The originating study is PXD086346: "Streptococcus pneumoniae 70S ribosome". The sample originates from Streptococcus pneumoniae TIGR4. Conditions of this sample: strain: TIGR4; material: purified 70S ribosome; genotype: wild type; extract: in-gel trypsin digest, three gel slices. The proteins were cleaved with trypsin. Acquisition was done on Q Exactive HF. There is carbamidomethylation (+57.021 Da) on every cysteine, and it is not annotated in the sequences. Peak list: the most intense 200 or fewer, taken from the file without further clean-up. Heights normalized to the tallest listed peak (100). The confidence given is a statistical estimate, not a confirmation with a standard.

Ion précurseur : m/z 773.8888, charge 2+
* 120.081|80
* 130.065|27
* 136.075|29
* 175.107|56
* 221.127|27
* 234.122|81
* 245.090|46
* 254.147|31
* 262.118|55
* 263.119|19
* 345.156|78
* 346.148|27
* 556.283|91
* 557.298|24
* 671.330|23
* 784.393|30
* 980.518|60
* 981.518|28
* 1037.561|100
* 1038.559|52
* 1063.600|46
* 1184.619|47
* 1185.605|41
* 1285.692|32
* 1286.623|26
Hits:
1) NFTFGPVLDYFAR, secure
PTMs: none
Molecular formula: C75H103N17O19
Mass error: +0.9 ppm
Cleavages seen: 6 of 12
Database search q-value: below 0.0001
From protein: O-antigen polysaccharide polymerase Wzy (SP_1364, A0A0H2UQG6)
Position in protein: 327-339
Organism: Streptococcus pneumoniae
Fragment annotation:
Imm-F	120.081
Imm-Y	136.075
a2+	234.122
b2-NH3+	245.090
internal GPV	254.147
b2+	262.118
b2+ iso1	263.119
b3-H2O+	345.156
y4+	556.283
y6+	784.393
y8+	980.518
y8+ iso1	981.518
y9+	1037.561
y9+ iso1	1038.559
y10+	1184.619